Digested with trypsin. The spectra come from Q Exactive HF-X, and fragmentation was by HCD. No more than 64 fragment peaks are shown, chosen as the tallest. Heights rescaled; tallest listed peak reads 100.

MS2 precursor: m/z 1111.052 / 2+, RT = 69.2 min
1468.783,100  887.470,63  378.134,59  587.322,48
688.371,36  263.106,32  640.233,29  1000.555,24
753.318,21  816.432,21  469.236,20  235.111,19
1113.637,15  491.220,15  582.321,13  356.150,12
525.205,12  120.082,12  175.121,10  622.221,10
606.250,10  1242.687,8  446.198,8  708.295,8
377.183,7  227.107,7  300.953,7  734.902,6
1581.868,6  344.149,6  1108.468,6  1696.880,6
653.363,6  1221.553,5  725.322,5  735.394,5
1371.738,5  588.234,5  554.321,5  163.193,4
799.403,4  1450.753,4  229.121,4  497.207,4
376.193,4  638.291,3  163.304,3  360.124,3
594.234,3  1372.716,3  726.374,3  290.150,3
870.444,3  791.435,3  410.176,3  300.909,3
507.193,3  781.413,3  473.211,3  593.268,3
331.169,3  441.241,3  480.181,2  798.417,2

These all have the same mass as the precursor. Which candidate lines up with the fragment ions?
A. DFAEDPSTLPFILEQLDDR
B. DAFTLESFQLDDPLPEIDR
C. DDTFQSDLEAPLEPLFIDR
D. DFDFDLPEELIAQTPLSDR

It's D: DFDFDLPEELIAQTPLSDR. The b and y ion matches total 3 for A, 2 for B, 2 for C and 21 for D.

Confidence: firm
Peaks accounted for: 1468.783 (y13) | 887.470 (y8) | 378.134 (b3) | 587.322 (y5) | 688.371 (y6) | 263.106 (b2) | 640.233 (b5) | 1000.555 (y9) | 753.318 (b6) | 816.432 (y7) | 469.236 (int. LPEE) | 235.111 (a2) | 1113.637 (y10) | 491.220 (int. DFDL) | 582.321 (int. PEELI) | 356.150 (int. PEE) | 525.205 (b4) | 120.082 (immonium F) | 175.121 (y1) | 622.221 (b5-H2O) | 1242.687 (y11) | 377.183 (y3) | 227.107 (int. PE) | 734.902 (y13²⁺) | 1581.868 (y14) | 1108.468 (b9) | 653.363 (int. PEELIA) | 1221.553 (b10) | 725.322 (a6) | 1371.738 (y12) | 799.403 (y7-NH3) | 229.121 (int. DL) | 497.207 (a4) | 376.193 (int. FDL) | 360.124 (b3-H2O) | 290.150 (y2) | 870.444 (y8-NH3) | 791.435 (y14²⁺) | 410.176 (int. FDF) | 507.193 (b4-H2O) | 798.417 (y7-H2O)